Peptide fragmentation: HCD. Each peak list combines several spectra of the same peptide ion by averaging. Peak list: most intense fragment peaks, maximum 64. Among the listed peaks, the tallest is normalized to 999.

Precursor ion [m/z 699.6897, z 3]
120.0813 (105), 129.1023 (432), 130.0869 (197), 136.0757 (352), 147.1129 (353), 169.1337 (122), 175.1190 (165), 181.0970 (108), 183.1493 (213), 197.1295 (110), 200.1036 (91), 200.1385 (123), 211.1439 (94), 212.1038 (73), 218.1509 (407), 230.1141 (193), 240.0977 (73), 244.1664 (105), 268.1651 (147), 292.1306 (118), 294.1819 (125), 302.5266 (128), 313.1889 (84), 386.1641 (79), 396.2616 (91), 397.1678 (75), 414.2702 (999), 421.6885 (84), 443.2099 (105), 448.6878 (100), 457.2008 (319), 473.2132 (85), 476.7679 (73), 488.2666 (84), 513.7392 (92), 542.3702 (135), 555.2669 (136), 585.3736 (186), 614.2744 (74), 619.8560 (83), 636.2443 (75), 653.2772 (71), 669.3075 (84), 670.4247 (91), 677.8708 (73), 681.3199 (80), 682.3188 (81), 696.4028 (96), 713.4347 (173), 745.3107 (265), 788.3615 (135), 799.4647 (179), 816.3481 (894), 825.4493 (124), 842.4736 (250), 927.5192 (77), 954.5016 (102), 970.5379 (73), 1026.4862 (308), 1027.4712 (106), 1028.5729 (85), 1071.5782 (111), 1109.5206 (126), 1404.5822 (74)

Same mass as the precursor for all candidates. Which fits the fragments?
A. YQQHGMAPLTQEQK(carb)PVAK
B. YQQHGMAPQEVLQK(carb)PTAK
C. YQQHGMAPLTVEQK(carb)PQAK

(A)
Matched b and y ions stand at 15 for A, 8 for B and 11 for C.

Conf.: 99%
Annotated peaks: {"147.1129": "y1 +K", "218.1509": "y2 +A", "414.2702": "y4 +PV", "585.3736": "y5 +K(carb)", "713.4347": "y6 +Q", "842.4736": "y7 +E", "970.5379": "y8 +Q", "1071.5782": "y9 +T", "292.1306": "b2 +YQ", "614.2744": "b5 +QHG", "745.3107": "b6 +M", "816.3481": "b7 +A", "457.2008": "b8^2+ +P", "1026.4862": "b9 +L", "513.7392": "b9^2+", "129.1023": "y1-18", "130.0869": "y1-17", "200.1385": "y2-18", "396.2616": "y4-18", "696.4028": "y6-17", "825.4493": "y7-17", "476.7679": "y8-18^2+", "448.6878": "b8-17^2+", "1109.5206": "b10-18", "555.2669": "b10-18^2+", "788.3615": "a7", "169.1337": "int. PV-28", "183.1493": "int. PL-28", "197.1295": "int. PV", "211.1439": "int. PL", "212.1038": "int. TQ-18", "230.1141": "int. TQ", "268.1651": "int. PVA", "386.1641": "int. QEQ", "397.1678": "int. HGMA", "136.0757": "Y immonium"}